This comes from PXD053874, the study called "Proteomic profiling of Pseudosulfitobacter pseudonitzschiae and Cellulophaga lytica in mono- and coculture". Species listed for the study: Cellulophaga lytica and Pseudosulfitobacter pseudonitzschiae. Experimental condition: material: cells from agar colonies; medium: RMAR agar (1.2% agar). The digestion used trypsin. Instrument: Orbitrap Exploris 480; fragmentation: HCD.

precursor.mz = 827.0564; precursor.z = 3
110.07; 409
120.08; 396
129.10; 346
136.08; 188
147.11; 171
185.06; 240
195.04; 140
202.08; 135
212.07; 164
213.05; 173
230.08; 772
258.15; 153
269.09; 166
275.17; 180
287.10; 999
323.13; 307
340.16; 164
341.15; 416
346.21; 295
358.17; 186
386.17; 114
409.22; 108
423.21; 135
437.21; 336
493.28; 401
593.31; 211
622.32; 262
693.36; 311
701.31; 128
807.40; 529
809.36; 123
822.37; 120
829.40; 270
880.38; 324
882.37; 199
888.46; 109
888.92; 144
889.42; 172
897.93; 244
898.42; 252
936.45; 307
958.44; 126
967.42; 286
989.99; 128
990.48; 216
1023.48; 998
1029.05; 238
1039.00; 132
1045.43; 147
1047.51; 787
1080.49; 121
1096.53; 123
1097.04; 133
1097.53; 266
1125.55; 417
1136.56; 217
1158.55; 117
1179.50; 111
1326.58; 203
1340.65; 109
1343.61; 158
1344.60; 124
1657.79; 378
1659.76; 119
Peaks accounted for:
mz,ion
110.07,immonium H
120.08,immonium F
129.10,y1-H2O
136.08,immonium Y
147.11,y1
202.08,a2
212.07,b2-H2O
213.05,b2-NH3
230.08,b2
258.15,y2-NH3
269.09,b3-H2O
275.17,y2
287.10,b3
346.21,y3
358.17,a4
386.17,b4
437.21,DAIH internal
493.28,y4
622.32,y5
693.36,y6
807.40,y7
822.37,b8
829.40,y15++
888.92,y16-H2O++
889.42,y16-NH3++
897.93,y16++
936.45,y8
958.44,b10-H2O
989.99,y18++
990.48,y18++ isotope
1023.48,y9
1047.51,y19++
1097.04,y20++
1125.55,y21++
1136.56,y10
1179.50,b12-NH3
1326.58,b13-NH3
1340.65,y12
1343.61,b13
1657.79,y15
Sequence: DNGVDAIHPGYGFLSENAEFAQK
Confidence: very strong
Next best: none close
Formula: C110H159N29O37
Intensity explained: 72%
Cleavages seen: 17 of 22
Stretches of unproven order: D1-N2, A6-I7, P9-Y11, G12-F13